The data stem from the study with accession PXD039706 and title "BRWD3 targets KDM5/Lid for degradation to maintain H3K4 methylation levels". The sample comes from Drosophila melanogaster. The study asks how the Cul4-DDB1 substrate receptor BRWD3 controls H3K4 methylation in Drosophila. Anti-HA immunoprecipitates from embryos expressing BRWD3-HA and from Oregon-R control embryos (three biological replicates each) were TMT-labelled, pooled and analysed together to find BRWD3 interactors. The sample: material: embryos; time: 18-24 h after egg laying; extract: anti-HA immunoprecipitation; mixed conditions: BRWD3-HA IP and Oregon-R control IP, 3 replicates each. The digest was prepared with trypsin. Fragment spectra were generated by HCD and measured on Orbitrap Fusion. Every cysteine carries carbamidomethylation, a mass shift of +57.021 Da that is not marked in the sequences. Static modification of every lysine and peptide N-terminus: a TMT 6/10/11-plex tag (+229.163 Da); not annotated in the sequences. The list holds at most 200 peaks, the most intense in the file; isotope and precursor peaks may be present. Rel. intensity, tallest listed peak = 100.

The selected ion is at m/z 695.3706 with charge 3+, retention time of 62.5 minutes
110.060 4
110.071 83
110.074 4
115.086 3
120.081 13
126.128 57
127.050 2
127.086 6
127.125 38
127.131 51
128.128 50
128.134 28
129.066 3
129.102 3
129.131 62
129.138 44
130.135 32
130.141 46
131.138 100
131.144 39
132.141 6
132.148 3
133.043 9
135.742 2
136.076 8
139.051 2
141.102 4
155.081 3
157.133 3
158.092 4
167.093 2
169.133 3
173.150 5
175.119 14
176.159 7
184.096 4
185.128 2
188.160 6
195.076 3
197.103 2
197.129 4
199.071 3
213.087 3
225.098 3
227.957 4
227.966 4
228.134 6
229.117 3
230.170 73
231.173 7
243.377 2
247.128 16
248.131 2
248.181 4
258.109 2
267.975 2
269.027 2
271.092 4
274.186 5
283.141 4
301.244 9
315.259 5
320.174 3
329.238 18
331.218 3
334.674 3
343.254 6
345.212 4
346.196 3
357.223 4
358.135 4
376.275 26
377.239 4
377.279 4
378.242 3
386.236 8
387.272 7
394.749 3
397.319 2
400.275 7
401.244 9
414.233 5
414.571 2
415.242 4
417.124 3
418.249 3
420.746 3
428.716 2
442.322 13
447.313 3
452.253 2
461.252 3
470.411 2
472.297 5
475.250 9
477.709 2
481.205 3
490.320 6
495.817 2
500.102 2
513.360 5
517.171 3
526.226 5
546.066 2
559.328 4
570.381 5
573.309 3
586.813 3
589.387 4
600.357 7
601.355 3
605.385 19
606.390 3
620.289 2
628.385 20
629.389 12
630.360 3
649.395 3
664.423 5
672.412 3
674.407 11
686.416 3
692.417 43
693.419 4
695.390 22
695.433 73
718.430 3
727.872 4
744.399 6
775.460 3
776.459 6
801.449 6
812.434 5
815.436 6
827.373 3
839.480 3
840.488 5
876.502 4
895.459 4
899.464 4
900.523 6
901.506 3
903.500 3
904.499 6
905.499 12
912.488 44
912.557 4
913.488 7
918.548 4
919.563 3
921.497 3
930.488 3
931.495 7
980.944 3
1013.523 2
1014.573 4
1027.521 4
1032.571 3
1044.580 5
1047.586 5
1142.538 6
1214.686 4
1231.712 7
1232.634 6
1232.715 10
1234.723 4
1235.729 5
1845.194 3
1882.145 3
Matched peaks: 175.12 -> y1 +R; 274.19 -> y2 +V; 387.27 -> y3 +I; 630.36 -> y5 +QD; 744.40 -> y6 +N; 815.44 -> y7 +A; 912.49 -> y8 +P; 1027.52 -> y9 +D; 1142.54 -> y10 +D; 329.24 -> b1 +V; 442.32 -> b2 +L; 605.39 -> b3 +Y; 692.42 -> b4 +S; 415.24 -> b5^2 +H; 586.81 -> b8^2 +LDD; 727.87 -> b11^2 +PAN; 158.09 -> y1-NH3; 895.46 -> y8-NH3; 674.41 -> b4-H2O; 301.24 -> a1; 664.42 -> a4; 283.14 -> internal-PAN; 358.14 -> internal-NQD; 481.21 -> internal-HLDD; 526.23 -> internal-PANQD; 110.07 -> imm. H; 136.08 -> imm. Y; 230.17 -> whole tag; 126.13 -> tag reporter; 127.13 -> tag reporter; 127.13 -> tag reporter; 128.13 -> tag reporter; 128.13 -> tag reporter; 129.13 -> tag reporter; 129.14 -> tag reporter; 130.14 -> tag reporter; 130.14 -> tag reporter; 131.14 -> tag reporter; 131.14 -> tag reporter; 132.14 -> tag reporter iso1; 132.15 -> tag reporter iso1; 231.17 -> whole tag iso1; 606.39 -> b3 iso1; 693.42 -> b4 iso1; 913.49 -> y8 iso1
Peptide call: VLYSHLDDPANQDIVR [0.99]
Chemical formula: C89[13C]4H147N24[15N]O29
Bond coverage: 14 of 15
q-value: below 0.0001
From protein: Aconitate hydratase, mitochondrial (mAcon1, Q9VIE8)
Residues: 76-91
Organism: Drosophila melanogaster
Order not fixed by the main ion series: Q12-D13